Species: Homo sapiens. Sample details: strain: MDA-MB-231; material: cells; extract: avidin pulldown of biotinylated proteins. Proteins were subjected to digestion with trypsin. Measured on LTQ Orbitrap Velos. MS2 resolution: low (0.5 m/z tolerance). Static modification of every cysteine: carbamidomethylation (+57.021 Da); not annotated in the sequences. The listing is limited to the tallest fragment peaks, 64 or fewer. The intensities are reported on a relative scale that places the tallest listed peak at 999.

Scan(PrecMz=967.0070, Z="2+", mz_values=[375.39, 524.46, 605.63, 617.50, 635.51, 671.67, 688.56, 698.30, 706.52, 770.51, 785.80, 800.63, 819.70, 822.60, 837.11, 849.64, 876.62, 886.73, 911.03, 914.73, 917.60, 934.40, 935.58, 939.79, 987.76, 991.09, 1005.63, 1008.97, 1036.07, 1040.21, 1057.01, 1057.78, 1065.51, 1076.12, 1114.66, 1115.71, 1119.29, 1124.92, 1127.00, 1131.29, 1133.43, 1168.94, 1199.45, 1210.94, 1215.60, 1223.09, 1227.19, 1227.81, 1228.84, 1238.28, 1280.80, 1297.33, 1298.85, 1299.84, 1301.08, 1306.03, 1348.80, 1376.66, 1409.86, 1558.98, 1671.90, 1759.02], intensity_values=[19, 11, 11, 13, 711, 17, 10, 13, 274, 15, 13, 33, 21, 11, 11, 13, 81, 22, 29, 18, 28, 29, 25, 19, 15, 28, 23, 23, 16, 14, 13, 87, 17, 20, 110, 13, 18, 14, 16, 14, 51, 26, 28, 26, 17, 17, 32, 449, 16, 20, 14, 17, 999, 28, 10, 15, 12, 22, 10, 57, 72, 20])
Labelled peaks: 635.51: y5, 706.52: y6, 819.70: y7, 876.62: y8, 1005.63: y9, 800.63: b7, 1057.78: b9, 1114.66: b10, 1227.81: b11, 1298.85: b12, 1558.98: b14, 1671.90: b15, 1228.84: b11 M+1, 1299.84: b12 M+1
Leading candidate: [+26.0157]-AALELFEQEGLAPYLSR (0.90)
Monoisotopic mass: 1931.9993 Da
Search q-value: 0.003
Protein match: Bifunctional ligase/repressor BirA (birA, P06709)
Protein's organism: Escherichia coli
Precursor neutral mass: 1931.999 Da
Stretches of unproven order: A1-E7, P13-Y14, S16-R17